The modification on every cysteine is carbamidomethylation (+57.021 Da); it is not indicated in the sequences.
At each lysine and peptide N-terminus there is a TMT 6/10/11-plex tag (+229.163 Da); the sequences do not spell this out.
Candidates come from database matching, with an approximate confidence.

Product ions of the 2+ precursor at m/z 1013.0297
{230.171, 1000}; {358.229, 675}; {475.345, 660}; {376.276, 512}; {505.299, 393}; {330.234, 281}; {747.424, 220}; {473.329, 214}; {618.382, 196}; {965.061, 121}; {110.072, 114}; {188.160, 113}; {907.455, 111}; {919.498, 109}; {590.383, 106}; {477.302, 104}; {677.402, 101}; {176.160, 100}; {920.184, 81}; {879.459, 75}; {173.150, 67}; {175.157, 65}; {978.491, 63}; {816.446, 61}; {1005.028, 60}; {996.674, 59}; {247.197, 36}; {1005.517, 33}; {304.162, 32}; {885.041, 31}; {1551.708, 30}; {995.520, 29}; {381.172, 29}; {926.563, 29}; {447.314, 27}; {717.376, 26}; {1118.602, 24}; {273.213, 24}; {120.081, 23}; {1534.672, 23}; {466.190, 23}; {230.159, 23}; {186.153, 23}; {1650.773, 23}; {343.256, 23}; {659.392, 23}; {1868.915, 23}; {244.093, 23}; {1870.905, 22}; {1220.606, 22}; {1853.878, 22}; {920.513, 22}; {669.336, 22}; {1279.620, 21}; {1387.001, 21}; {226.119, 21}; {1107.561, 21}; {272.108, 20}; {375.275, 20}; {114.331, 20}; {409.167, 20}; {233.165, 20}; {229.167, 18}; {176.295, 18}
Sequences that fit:
1. QFLECAQNQSDVK (99%)
Mods: only the fixed ones
Share of listed intensity explained: 71%
Bond coverage: 10 of 12
Neutral mass: 2024.045 Da
Order not fixed by the main ion series: N8-Q9, S10-D11
Ions assigned: imm F 120.081, intact tag 230.171, a1 330.234, b1 358.229, y1 376.276, y2 475.345, a2 477.302, b2 505.299, a3 590.383, b3 618.382, y4-H2O 659.392, y4 677.402, b4 747.424, a5 879.459, b5 907.455, y6 919.498, b6 978.491, y8 1118.602

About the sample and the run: This one is from Mus musculus. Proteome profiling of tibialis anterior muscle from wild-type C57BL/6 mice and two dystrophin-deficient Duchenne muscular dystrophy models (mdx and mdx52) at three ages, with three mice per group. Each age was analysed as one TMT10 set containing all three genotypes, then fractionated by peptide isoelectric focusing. Conditions of this sample: strain: C57BL/6 background; material: tibialis anterior muscle; health: mixed: healthy and Duchenne muscular dystrophy models; multiplexed genotypes: wild type, mdx, mdx52 (3 mice each); fraction: IEF fraction 42. Proteins were proteolysed with trypsin. Fragmentation: HCD; instrument: Q Exactive.